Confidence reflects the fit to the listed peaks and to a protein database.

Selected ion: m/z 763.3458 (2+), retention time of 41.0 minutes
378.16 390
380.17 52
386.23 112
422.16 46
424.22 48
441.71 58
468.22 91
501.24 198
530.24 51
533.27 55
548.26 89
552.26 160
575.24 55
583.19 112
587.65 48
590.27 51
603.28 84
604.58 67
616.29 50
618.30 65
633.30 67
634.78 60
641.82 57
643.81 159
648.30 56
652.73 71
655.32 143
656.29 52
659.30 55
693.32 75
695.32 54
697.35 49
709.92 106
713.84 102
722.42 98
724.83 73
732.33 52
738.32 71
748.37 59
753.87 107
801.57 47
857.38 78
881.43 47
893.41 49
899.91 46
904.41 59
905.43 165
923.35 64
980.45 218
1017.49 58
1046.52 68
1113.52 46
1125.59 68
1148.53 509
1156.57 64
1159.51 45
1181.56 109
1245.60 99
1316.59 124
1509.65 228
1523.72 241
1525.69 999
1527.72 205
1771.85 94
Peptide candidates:
- DETSLSRDPFPDF - medium
Observed mass: 1524.677 Da
Ions assigned:
m/z 378.16: y3
m/z 893.41: y7
m/z 980.45: y8
m/z 904.41: b8
m/z 501.24: b9++
m/z 1148.53: b10
m/z 1525.69: prec

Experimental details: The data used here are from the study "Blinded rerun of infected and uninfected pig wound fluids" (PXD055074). Organism: Sus scrofa domesticus. Experimental condition: material: wound fluid from dressing; time: 24 hours post infection (day 1); extract: endogenous peptides (30 kDa filtrate). Proteins were subjected to digestion with trypsin. Data acquired on timsTOF HT.